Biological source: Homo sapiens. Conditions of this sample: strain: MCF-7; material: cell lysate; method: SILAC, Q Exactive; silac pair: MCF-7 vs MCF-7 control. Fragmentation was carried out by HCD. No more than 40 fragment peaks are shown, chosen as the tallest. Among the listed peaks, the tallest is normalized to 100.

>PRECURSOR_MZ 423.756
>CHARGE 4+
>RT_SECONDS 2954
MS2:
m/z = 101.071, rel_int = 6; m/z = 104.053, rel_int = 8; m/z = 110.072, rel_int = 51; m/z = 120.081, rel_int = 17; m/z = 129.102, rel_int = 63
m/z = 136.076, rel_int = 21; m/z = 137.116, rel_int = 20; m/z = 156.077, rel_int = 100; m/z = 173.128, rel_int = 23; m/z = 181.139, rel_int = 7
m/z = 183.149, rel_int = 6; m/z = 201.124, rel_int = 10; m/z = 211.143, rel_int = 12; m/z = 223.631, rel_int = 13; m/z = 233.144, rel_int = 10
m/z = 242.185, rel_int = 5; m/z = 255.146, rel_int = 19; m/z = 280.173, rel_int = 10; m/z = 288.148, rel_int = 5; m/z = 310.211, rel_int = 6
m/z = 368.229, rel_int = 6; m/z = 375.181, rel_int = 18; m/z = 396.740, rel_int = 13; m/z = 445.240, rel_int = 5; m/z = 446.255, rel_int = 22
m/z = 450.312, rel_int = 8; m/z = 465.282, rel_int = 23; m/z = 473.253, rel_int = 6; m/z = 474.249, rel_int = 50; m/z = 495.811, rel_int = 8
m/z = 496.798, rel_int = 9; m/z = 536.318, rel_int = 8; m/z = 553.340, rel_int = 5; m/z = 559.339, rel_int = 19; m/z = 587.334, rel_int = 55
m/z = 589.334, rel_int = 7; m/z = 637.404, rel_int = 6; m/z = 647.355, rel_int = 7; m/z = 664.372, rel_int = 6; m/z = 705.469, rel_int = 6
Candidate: MRSVLISLKQAPLVH
P(correct): 99%
Formula: C76H134N22O19S; Intensity explained: 72%; Protein match: Clathrin light chain A (CLTA, P09496); Residues: 234-248; Species: Homo sapiens
Interpreted peaks: 156.08 y1 | 255.15 y2 | 368.23 y3 | 465.28 y4 | 233.14 y4++ | 536.32 y5 | 664.37 y6 | 396.74 y7++ | 496.80 y9++ | 553.34 y10++ | 288.15 b2 | 375.18 b3 | 474.25 b4 | 587.33 b5 | 647.36 y6-NH3 | 446.26 a4 | 559.34 a5 | 173.13 internal IS-CO | 183.15 internal PL-CO | 201.12 internal IS | 211.14 internal PL | 242.19 internal LK | 310.21 internal PLV | 101.07 Q immonium | 104.05 M immonium | 110.07 H immonium